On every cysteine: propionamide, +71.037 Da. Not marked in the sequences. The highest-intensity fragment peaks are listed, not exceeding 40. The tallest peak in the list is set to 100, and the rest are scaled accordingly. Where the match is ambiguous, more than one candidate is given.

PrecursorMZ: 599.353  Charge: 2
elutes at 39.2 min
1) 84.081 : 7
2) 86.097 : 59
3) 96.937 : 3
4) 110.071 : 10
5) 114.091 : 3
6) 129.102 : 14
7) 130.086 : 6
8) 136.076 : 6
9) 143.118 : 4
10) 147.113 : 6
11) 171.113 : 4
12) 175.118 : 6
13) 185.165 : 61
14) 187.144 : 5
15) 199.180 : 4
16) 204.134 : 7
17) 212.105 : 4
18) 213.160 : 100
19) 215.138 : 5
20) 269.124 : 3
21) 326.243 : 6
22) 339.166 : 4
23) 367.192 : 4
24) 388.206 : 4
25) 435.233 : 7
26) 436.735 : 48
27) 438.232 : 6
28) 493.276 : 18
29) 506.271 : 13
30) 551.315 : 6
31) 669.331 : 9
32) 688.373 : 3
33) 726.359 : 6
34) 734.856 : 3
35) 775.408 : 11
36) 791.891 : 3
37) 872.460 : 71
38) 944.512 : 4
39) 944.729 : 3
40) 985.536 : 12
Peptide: VIIPSHLAYGK 0.99
Modifications: none; Formula: C57H92N14O14; Intensity explained: 88%; Bond coverage: 9 of 10; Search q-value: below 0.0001; Source protein: Peptidyl-prolyl cis-trans isomerase FKBP11 (FKBP11, Q2YDL5); Location: 113-123; Taxon: Bos taurus; Precursor neutral mass: 1196.691 Da; Order not shown by the fragments: V1-I2
Fragment ions: y1 147.113; y2 204.134; y3 367.192; y4 438.232; y5 551.315; y6 688.373; y7 775.408; y7^2 388.206; y8 872.460; y8^2 436.735; y9 985.536; y9^2 493.276; b2 213.160; b3 326.243; y1-18 129.102; y1-17 130.086; a2 185.165; internal-IPSH 435.233; internal-PSHLA 506.271; internal-PSHLAY 669.331; imm. K-17 84.081; imm. L/I 86.097; imm. H 110.071; imm. Y 136.076

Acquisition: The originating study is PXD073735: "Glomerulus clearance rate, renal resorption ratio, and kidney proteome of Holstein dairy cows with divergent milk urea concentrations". In terms of species, the sample is from Bos taurus. Conditions of this sample: strain: German Holstein; material: kidney cortex and medulla; medium: total mixed ration, 15% crude protein. Digestion: trypsin. The measurements were made on Q Exactive HF.